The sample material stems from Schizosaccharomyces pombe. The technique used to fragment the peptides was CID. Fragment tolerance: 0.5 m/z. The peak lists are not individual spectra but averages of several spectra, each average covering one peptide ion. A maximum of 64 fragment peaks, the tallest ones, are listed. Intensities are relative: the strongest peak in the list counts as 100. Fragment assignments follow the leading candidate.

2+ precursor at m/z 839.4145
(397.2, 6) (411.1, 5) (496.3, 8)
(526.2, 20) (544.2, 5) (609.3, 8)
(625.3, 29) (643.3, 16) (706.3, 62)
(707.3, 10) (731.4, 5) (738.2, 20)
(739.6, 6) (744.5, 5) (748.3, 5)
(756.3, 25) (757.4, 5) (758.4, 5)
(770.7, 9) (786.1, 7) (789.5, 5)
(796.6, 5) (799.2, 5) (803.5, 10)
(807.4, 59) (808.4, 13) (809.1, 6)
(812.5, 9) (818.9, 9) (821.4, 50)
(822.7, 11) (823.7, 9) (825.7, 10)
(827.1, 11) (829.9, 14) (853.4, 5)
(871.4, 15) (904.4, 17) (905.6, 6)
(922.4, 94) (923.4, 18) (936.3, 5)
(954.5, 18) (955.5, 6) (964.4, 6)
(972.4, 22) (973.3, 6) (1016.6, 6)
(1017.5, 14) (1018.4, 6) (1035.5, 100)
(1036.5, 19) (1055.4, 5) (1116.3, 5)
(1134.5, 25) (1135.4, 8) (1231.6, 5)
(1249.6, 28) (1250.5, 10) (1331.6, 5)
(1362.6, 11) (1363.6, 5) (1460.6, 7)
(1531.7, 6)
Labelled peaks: 609.3 = y5; 706.3 = y6 +P; 807.4 = y7 +T; 922.4 = y8 +D; 1035.5 = y9 +L; 1134.5 = y10 +V; 1249.6 = y11 +D; 1362.6 = y12 +L; 731.4 = y13++ +V; 544.2 = b5; 643.3 = b6 +V; 756.3 = b7 +L; 871.4 = b8 +D; 972.4 = b9 +T; 1331.6 = b12 +PFD; 1460.6 = b13 +E; 904.4 = y8-H2O; 1017.5 = y9-H2O; 1231.6 = y11-H2O; 411.1 = b4-H2O; 526.2 = b5-H2O; 625.3 = b6-H2O; 853.4 = b8-H2O; 954.5 = b9-H2O; 707.3 = y6 M+1; 757.4 = b7 M+1; 808.4 = y7 M+1; 905.6 = y8-H2O M+1; 923.4 = y8 M+1; 955.5 = b9-H2O M+1; 973.3 = b9 M+1; 1036.5 = y9 M+1; 1135.4 = y10 M+1; 1250.5 = y11 M+1; 1363.6 = y12 M+1
Call: ESVLDVLDTPFDEAK
Confidence in the match: 99%
Other candidates: none close
Modified residues: none
Calculated mass: 1676.8145 Da
From protein: SWI/SNF and RSC complexes subunit arp42 (arp42, Q09849)
Residues: 252-266
Species: Schizosaccharomyces pombe